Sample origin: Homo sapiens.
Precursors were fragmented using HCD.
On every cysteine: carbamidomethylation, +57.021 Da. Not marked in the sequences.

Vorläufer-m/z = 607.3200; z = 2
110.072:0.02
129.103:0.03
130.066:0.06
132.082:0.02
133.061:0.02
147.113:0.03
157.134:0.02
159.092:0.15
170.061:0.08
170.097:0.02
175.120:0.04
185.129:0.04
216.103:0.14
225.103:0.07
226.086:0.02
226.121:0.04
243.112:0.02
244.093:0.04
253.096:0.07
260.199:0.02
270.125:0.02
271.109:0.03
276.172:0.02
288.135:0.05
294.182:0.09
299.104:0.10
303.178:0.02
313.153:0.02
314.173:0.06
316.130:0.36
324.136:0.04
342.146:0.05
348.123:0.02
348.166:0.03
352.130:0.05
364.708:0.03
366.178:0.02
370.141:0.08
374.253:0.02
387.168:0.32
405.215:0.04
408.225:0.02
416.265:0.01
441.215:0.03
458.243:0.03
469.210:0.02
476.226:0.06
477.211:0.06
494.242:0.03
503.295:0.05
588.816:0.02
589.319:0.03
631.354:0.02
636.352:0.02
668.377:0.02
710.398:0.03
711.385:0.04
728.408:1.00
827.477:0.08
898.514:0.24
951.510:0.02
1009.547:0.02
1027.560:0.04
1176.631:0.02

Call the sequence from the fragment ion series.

The precursor, m/z 607.3200 with charge state 2+, has neutral mass 1212.625 Da.

y series, C-terminal residue first, counted from water plus a proton (19.018):
y1 175.120: +156.102 = R
y ion 303.178: +128.058 = tentatively Q, or A + G, order unknown
y ion 416.265: +113.087 = L/I
y ion 503.295: +87.030 = S
y ion 631.354: +128.059 = Q
y ion 728.408: +97.054 = P
y ion 827.477: +99.069 = V
y ion 898.514: +71.037 = A
y ion 1027.560: +129.046 = E
From the last y ion to the whole peptide (MH+): 186.07 = W

Beginning at a proton (1.007), read the b ions from the N-terminus:
b2 316.130: +315.123 = tentatively E + W, order unknown
b3 387.168: +71.038 = A

Together the steps give WEAVPQSL<gap 128.058>R, with each open stretch written as its mass. Read L as L or I.

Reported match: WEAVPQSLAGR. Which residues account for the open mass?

Gap 128.058 -> AG (128.059)
Total: 1212.625 Da calculated, 1212.625 Da from the precursor.

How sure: very high, 99%
Fragment assignments:
- LA-CO internal, 157.134
- imm. W, 159.092
- y1, 175.120
- LA internal, 185.129
- PQ internal, 226.121
- a2, 288.135
- y3, 303.178
- PQS internal, 313.153
- b2, 316.130
- y7^2+, 364.708
- b3, 387.168
- y4, 416.265
- y5, 503.295
- y6, 631.354
- y7-H2O, 710.398
- y7-NH3, 711.385
- y7, 728.408
- y8, 827.477
- y9, 898.514
- y10-H2O, 1009.547
- y10, 1027.560